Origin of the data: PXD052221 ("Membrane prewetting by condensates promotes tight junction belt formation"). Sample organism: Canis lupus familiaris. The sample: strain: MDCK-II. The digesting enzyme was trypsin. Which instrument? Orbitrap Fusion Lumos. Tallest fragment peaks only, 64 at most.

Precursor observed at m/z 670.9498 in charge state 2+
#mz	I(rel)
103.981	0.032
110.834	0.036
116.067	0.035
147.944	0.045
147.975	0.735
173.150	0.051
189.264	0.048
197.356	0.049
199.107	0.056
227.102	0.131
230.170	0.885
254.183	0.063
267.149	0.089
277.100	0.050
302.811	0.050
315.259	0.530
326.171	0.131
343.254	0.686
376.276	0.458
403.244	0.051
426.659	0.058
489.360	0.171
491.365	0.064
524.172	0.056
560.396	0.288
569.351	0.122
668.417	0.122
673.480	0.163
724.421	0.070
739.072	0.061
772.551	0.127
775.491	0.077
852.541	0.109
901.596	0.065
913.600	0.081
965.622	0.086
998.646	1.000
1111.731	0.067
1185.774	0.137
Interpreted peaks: {"376.276": "y1 +K(+229.16)", "489.360": "y2 +L", "560.396": "y3 +A", "673.480": "y4 +I", "772.551": "y5 +V", "901.596": "y6 +E", "998.646": "y7 +P", "343.254": "b1 +(+229.16)-L", "569.351": "b3 +PE", "668.417": "b4 +V", "852.541": "b6 +IA", "965.622": "b7 +L", "315.259": "a1", "199.107": "internal PE-CO", "227.102": "internal PE", "326.171": "internal PEV", "230.170": "intact tag"}
Assignment: (+229.16)-LPEVIALK(+229.16), probability 99%
Chemical formula: C58[13C]8H115N11[15N]2O15
Calculated monoisotopic mass: 1339.8845 Da
Precursor mass error: +0.4 ppm
Share of listed intensity explained: 72%